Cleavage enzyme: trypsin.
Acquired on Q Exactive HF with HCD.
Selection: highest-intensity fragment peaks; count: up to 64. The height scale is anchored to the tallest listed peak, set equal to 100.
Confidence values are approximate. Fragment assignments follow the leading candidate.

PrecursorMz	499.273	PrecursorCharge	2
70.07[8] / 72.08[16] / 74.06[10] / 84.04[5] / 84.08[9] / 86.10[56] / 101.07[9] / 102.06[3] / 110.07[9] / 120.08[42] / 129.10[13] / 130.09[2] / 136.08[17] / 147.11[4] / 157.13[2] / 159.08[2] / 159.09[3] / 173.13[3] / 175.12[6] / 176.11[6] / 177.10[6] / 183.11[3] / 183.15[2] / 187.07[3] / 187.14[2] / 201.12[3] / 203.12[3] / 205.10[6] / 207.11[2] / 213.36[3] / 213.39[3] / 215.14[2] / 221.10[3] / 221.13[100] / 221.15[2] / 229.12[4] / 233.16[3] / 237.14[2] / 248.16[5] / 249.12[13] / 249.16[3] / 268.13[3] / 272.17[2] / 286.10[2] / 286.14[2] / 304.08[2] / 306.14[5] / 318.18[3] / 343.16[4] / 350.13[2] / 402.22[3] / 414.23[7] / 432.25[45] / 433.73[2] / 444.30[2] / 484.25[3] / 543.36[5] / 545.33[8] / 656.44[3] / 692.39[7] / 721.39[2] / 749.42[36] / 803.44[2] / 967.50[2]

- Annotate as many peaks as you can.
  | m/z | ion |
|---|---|
| 70.07 | immonium P |
| 74.06 | a1 |
| 84.08 | immonium K-NH3 |
| 86.10 | immonium L/I |
| 120.08 | immonium F |
| 129.10 | y1-H2O |
| 130.09 | y1-NH3 |
| 147.11 | y1 |
| 177.10 | int(FG-CO) |
| 205.10 | int(FG) |
| 221.13 | a2 |
| 248.16 | y2 |
| 249.12 | b2 |
| 268.13 | int(PST-H2O) |
| 286.14 | int(PST) |
| 306.14 | b3 |
| 318.18 | int(GFL) |
| 414.23 | y4-H2O |
| 432.25 | y4 |
| 545.33 | y5 |
| 692.39 | y6 |
| 749.42 | y7 |

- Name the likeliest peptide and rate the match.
  TFGFLPSTK (secure)

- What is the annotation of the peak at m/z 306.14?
  What appears at m/z 306.14 is b3, namely the first 3 residues (TFG), charge 1+.

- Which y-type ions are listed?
  y1, y2, y4, y5, y6 and y7.

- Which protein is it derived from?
  CubicO group peptidase, beta-lactamase class C family (SAMN05192545_3258, A0ABY0UWD6, Maribacter dokdonensis), residues 261 to 269 (other genes whose proteins hold it: 1).

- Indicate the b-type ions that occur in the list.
  b2 and b3.